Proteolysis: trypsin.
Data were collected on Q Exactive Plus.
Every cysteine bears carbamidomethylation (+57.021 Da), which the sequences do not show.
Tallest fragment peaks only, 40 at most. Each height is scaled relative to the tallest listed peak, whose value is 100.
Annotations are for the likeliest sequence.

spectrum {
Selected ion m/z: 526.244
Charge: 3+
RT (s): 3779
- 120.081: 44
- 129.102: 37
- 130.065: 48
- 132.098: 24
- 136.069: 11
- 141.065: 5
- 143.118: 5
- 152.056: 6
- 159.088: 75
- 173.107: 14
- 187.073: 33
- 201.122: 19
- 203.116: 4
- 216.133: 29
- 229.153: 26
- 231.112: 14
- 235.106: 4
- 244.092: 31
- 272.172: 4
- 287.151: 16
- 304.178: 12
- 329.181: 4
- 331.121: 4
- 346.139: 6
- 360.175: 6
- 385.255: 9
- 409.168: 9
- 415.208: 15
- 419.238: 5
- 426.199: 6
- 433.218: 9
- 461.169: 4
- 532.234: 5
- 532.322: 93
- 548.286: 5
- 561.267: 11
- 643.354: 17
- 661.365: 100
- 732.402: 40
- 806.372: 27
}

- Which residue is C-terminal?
  Leucine or isoleucine, written L/I.

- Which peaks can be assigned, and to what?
  immonium F 120.081, b2 216.133, y2 229.153, int(FR) 304.178, y3 385.255, int(EFR-H2O) 415.208, int(EFR) 433.218, y4 532.322, b5-H3PO4 561.267, y5-H2O 643.354, y5 661.365, y6 732.402

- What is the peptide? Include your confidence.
  SKT(ph)FDWAEFRPI (high); S(ph)KTFDWAEFRPI (very low)

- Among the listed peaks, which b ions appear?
  b2.

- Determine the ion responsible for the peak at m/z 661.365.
  m/z 661.365: y5, the last 5 residues (EFRPI), charge 1+.

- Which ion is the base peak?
  Ion: y5. m/z: 661.365. Corresponds to the last 5 residues (EFRPI), charge 1+.